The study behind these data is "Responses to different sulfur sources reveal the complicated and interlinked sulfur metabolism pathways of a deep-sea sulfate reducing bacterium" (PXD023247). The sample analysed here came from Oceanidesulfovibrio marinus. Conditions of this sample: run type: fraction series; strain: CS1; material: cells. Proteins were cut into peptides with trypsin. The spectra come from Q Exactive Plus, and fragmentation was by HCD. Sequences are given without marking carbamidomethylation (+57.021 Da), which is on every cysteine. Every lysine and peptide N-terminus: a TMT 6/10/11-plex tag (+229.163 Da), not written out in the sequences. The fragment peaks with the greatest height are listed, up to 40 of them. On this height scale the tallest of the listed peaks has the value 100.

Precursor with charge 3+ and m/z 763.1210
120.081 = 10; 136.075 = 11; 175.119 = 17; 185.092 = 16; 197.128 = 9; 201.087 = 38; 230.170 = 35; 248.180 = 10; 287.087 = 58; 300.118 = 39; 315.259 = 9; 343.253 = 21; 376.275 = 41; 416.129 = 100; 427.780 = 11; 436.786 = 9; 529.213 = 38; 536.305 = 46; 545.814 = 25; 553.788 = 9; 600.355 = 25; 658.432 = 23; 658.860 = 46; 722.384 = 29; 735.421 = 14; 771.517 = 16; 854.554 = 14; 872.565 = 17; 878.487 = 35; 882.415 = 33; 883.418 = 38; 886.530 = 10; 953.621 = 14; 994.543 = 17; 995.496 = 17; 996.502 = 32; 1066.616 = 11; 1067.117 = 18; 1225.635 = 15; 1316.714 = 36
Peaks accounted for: immonium F (120.081); y1 (175.119); cleaved tag (230.170); a1 (315.259); b1 (343.253); y7 2+ (545.814); b4 (658.432); y9 2+ (658.860); b5 (771.517); b6-H2O (854.554); b6 (872.565); y5 (886.530); b7-H2O (953.621); y9 (1316.714)
Candidates: {"ITTLITVPEGFPEKQR": "99%"}
Theoretical neutral mass: 2286.3353 Da; Mass error: +2.6 ppm; Matched intensity: 29%; Bonds covered: 8 of 15; Source protein: Osmotically inducible protein OsmC (DQK91_04520, A0A6P1ZK12); Position in protein: 88-103